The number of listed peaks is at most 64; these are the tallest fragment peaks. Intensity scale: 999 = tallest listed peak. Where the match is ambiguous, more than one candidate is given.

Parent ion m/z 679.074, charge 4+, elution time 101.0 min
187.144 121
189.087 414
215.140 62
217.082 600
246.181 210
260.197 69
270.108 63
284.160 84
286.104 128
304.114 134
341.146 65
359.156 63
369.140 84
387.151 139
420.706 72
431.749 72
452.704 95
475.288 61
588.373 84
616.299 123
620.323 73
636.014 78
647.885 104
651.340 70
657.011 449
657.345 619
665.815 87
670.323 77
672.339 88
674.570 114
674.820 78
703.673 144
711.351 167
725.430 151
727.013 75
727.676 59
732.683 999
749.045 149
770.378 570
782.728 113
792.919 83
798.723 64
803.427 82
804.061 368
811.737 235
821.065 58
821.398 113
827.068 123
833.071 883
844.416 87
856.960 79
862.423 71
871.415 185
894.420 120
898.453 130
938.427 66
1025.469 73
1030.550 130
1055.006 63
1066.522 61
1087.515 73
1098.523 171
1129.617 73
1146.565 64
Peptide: TDSTLSNEEEREELM[Oxidation]AHHISQIK
How sure: 0.99
Theoretical neutral mass: 2712.2661 Da
Intensity explained: 54%
Organism: Drosophila melanogaster
Order taken from the database: N7-A16, S20-Q21, I22-K23
Peak annotations: [(260.197, "y2 +IK"), (475.288, "y4 +SQ"), (588.373, "y5 +I"), (725.430, "y6 +H"), (431.749, "y7(2+) +H"), (1055.006, "y17(2+)"), (703.673, "y17(3+)"), (1098.523, "y18(2+) +S"), (732.683, "y18(3+)"), (770.378, "y19(3+) +L"), (804.061, "y20(3+) +T"), (833.071, "y21(3+) +S"), (871.415, "y22(3+) +D"), (217.082, "b2 +TD"), (304.114, "b3 +S"), (1066.522, "y18-64(2+)"), (286.104, "b3-18"), (387.151, "b4-18"), (189.087, "a2"), (674.570, "p-18(4+)"), (674.820, "p-17(4+)"), (187.144, "int. TL-28"), (215.140, "int. TL")]

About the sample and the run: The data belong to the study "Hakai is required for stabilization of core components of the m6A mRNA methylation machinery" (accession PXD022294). The analysed material came from Drosophila melanogaster. The protein sample was treated with trypsin for digestion. Tandem mass spectra were obtained on Q Exactive Plus by means of HCD fragmentation.